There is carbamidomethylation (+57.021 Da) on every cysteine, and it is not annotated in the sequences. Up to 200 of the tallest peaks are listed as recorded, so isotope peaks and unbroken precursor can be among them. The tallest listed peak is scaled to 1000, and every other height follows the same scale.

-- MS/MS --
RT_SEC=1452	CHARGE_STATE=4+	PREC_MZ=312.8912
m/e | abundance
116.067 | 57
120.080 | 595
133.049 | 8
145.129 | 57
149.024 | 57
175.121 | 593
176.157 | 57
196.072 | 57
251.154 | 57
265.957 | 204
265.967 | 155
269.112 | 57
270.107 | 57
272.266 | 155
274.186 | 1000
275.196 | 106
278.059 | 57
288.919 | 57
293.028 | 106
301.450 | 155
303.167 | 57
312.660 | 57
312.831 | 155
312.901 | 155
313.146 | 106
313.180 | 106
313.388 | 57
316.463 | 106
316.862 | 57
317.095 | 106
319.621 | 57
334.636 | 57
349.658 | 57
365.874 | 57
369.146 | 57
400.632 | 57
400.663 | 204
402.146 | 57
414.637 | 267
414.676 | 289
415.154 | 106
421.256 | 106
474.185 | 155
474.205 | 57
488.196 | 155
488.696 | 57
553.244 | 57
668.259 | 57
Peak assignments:
* 175.121 = y1 +R
* 274.186 = y2 +V
* 421.256 = y3 +F
* 269.112 = b2 +MH
* 553.244 = b4 +FH
* 668.259 = b5 +D
* 334.636 = b5++
* 414.637 = b6++ +C
* 488.196 = b7++ +F
* 120.080 = imm(F)
* 488.696 = b7++ iso1
Putative peptide: MHFHDCFVR (0.99)
PTMs: only the fixed ones
Chemical formula: C55H77N17O13S2
Precursor mass error: +2.3 ppm
Bond coverage: 6 of 8
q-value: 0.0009

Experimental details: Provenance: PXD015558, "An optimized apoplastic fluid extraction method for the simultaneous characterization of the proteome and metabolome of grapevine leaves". Organism(s): Vitis vinifera. The study optimises a vacuum-infiltration-centrifugation method to extract apoplastic fluid from grapevine leaves for simultaneous proteome and metabolome profiling. Two cultivars, Trincadeira and Regent, were sampled from clonal plants. Proteins were fractionated by 1D gel and digested in-gel. Sample conditions: material: leaf apoplastic fluid; extract: apoplastic proteins, methanol/ammonium acetate precipitated, in-gel trypsin digest. Proteins were cut into peptides with trypsin. The spectra were recorded on TripleTOF 6600.